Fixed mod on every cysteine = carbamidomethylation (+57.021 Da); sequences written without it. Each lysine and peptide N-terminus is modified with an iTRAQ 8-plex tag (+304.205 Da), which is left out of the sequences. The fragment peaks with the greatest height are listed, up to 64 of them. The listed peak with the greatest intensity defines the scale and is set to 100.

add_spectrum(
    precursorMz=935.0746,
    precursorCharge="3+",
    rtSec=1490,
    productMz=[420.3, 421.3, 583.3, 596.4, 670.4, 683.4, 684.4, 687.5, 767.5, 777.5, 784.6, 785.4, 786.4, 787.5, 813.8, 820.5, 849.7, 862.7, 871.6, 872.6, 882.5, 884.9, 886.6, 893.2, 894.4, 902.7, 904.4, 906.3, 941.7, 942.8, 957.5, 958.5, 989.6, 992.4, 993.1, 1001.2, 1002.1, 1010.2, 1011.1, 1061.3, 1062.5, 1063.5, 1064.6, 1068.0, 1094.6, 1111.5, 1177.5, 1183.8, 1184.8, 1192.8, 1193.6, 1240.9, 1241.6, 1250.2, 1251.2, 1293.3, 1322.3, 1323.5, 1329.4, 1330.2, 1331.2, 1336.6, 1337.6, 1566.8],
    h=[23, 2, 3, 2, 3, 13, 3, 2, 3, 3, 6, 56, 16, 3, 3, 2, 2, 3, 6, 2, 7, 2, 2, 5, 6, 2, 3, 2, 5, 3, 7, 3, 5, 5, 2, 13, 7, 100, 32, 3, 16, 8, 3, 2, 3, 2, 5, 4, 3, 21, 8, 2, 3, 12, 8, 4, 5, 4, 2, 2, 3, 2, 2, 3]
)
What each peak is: b1+ 420.3; b1+ 13C 421.3; b2+ 583.3; y5+ 596.4; b3+ 670.4; y6+ 683.4; y6+ 13C 684.4; b4-H2O+ 767.5; b4+ 785.4; b4+ 13C 786.4; a5+ 894.4; y8-H2O+ 957.5; y18-H2O++ 1001.2; y18++ 1010.2; y9+ 1062.5; y9+ 13C 1063.5; y10+ 1177.5; y21++ 1192.8
Likeliest peptide: DYSDHPSGGSYRDSYESYGNSR, probability 0.99
Mods: only the fixed ones | Calculated monoisotopic mass: 2802.2060 Da | Error: -1.5 ppm | Neutral mass: 2802.202 Da

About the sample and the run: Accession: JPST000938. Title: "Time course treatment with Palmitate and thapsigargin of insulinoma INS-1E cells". Organism of origin: Rattus rattus. Conditions of this sample: material: INS-1E insulinoma cells; strain: INS-1E. Enzyme: trypsin. Fragmentation: CID; instrument: LTQ Orbitrap Velos. Low-resolution MS/MS; allow 0.5 m/z on fragment masses.